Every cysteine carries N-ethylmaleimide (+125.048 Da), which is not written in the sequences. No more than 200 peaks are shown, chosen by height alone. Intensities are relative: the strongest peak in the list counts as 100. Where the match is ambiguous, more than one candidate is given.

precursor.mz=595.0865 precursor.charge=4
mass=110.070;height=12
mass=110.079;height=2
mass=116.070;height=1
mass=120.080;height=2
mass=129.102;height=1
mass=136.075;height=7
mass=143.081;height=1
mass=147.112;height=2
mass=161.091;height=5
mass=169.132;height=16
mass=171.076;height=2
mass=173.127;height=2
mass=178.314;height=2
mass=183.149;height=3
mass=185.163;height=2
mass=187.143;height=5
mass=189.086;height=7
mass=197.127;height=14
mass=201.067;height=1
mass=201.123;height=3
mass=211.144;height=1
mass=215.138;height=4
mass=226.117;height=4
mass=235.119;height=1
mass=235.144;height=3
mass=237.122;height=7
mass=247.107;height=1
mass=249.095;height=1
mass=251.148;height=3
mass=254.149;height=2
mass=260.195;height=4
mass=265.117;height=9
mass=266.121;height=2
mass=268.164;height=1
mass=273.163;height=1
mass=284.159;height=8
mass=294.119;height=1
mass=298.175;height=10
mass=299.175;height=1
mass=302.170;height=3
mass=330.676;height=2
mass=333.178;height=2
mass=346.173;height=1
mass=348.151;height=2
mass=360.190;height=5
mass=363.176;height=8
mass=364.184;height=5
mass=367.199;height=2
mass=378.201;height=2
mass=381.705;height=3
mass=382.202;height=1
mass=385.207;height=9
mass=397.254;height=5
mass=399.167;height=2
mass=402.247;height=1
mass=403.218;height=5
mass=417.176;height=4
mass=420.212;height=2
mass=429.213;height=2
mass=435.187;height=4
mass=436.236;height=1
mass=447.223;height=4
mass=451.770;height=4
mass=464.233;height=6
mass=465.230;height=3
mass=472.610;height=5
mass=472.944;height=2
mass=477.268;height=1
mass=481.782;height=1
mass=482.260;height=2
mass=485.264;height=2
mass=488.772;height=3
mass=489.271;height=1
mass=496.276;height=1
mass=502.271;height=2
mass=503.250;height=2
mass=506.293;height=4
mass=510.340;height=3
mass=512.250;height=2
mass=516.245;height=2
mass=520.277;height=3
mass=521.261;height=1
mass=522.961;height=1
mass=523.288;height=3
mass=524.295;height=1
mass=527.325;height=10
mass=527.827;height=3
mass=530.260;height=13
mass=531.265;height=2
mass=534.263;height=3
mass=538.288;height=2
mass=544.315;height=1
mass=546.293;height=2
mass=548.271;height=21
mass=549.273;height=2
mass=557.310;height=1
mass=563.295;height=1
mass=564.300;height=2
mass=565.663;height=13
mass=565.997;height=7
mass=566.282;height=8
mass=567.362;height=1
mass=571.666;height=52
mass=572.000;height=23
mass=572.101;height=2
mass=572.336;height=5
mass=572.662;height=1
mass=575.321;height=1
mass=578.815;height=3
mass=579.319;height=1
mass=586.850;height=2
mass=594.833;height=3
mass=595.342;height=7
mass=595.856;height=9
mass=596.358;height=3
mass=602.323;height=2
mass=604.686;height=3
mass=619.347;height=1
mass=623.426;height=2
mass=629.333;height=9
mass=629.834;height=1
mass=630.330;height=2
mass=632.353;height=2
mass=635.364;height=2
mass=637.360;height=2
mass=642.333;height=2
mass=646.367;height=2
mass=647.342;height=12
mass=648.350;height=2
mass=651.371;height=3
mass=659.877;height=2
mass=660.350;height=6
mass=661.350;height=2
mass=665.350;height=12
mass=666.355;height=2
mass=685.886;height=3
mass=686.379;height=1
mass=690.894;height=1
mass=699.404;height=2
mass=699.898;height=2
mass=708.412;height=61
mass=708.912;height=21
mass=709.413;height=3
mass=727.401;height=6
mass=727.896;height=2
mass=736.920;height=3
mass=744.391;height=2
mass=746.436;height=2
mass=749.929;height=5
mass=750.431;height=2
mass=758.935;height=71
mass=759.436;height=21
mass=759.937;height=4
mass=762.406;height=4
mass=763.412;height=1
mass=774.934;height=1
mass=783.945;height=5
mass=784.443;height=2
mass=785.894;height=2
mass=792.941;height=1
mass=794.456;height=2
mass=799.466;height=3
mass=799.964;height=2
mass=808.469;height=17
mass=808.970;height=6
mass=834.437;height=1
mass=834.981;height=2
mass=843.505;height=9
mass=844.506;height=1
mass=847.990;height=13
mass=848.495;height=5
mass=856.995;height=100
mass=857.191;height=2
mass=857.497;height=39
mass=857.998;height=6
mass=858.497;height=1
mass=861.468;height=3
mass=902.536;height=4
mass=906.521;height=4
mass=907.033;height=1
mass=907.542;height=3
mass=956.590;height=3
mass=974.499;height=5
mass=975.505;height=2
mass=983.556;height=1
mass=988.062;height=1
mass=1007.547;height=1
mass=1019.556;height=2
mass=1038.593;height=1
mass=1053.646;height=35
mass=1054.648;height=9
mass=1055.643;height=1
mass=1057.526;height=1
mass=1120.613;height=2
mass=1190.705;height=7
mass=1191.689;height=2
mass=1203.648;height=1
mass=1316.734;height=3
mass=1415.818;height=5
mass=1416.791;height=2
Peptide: TSITYVPVTPQHPLGYILHLK (near certain, 99%)
Modified residues: none
Calculated mass: 2376.3206 Da
Explained intensity: 77%
Bonds covered: 18 of 20
Precursor neutral mass: 2376.317 Da
Order taken from the database: T1-S2, G15-Y16
Peak annotations: y1 +K at 147.11, y2 +L at 260.20, y3 +H at 397.25, y4 +L at 510.34, y5 +I at 623.43, y7 +GY at 843.51, y8 +L at 956.59, y9 +P at 1053.65, y9++ at 527.33, y10 +H at 1190.71, y11++ +Q at 659.88, y12 +P at 1415.82, y12++ at 708.41, y12+++ at 472.61, y13++ +T at 758.94, y13+++ at 506.29, y14++ +V at 808.47, y15++ +P at 857.00, y15+++ at 571.67, y16++ +V at 906.52, y16+++ at 604.69, y17++ +Y at 988.06, y18++ +T at 1038.59, b2 +TS at 189.09, b3 +I at 302.17, b4 +T at 403.22, b5 +Y at 566.28, b6 +V at 665.35, b7 +P at 762.41, b8 +V at 861.47, y1-H2O at 129.10, y11-NH3++ at 651.37, y13-H2O++ at 749.93, y14-H2O++ at 799.47, y15-H2O++ at 847.99, b2-H2O at 171.08, b3-H2O at 284.16, b4-H2O at 385.21, b5-H2O at 548.27, b6-H2O at 647.34, b7-H2O at 744.39, a2 at 161.09, a5 at 538.29, a6 at 637.36, internal VP-CO at 169.13, internal SI-CO at 173.13, internal PL-CO at 183.15, internal IT-CO at 187.14, internal VP at 197.13, internal SI at 201.12, internal PL at 211.14, internal IT at 215.14, internal PQ at 226.12, internal HP at 235.12, internal TY-CO at 237.12, internal TY-H2O at 247.11, internal LH at 251.15, internal TY at 265.12, internal PLG at 268.16, internal PVT at 298.18, internal TYV-H2O at 346.17, internal YVP at 360.19, internal PQH at 363.18, internal TYV at 364.18, internal ITY at 378.20, internal ITYV at 477.27, internal PVTPQ at 523.29, internal PLGYI at 544.32, internal PVTPQH at 660.35, imm. H at 110.07, imm. Y at 136.08, internal TY 13C at 266.12, internal PVT 13C at 299.18, y12+++ 13C at 472.94, internal PVTPQ 13C at 524.30, y9++ 13C at 527.83, b5-H2O 13C at 549.27, y15+++ 13C at 572.00, y15+++ 13C2 at 572.34, b6-H2O 13C at 648.35, internal PVTPQH 13C at 661.35, b6 13C at 666.36, y12++ 13C at 708.91, y12++ 13C2 at 709.41, y13-H2O++ 13C at 750.43, y13++ 13C at 759.44, y13++ 13C2 at 759.94, b7 13C at 763.41, y14-H2O++ 13C at 799.96, y14++ 13C at 808.97, y7 13C at 844.51, y15-H2O++ 13C at 848.50, y15++ 13C at 857.50, y15++ 13C2 at 858.00, y15++ 13C3 at 858.50, y9 13C at 1054.65, y9 13C2 at 1055.64

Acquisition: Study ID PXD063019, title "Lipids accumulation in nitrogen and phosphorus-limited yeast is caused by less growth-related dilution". Species listed for the study: Yarrowia lipolytica and Rhodotorula toruloides. Sample conditions: strain: IFO0880; material: cells; method: label-free data-dependent acquisition, Orbitrap Fusion Lumos. Proteolysis was carried out with trypsin. How were the ions fragmented? By HCD.